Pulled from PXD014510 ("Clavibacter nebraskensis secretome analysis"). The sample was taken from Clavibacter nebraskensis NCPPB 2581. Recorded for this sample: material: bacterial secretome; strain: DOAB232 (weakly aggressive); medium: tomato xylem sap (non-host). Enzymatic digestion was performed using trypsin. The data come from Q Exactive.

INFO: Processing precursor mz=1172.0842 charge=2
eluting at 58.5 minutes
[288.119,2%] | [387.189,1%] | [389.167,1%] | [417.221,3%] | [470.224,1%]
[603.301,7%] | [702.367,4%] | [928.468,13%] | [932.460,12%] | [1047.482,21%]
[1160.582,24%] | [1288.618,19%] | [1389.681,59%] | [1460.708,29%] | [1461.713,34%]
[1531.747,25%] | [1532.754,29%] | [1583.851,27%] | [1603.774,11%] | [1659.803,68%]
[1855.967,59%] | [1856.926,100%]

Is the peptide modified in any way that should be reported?
No.

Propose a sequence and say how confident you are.
TDAVTPVGAAATQIDETVWGNAR [99%]

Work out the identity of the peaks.
ion	m/z
b3	288.119
b4	387.189
y4	417.221
b5-H2O	470.224
y5	603.301
y6	702.367
y18²⁺	928.468
y8	932.460
y9	1047.482
y10	1160.582
y11	1288.618
y12	1389.681
y13	1460.708
y13 13C	1461.713
y14	1531.747
y14 13C	1532.754
y16	1659.803

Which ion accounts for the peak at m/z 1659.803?
m/z 1659.803 is y16: the last 16 residues (GAAATQIDETVWGNAR), charge 1+.

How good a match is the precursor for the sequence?
theoretical_mz=1172.0824; error=+1.5 ppm.

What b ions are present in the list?
b3 and b4.

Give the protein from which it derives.
Extracellular nuclease (CMN_00751, A0AAI9EJP9), residues 427 to 449.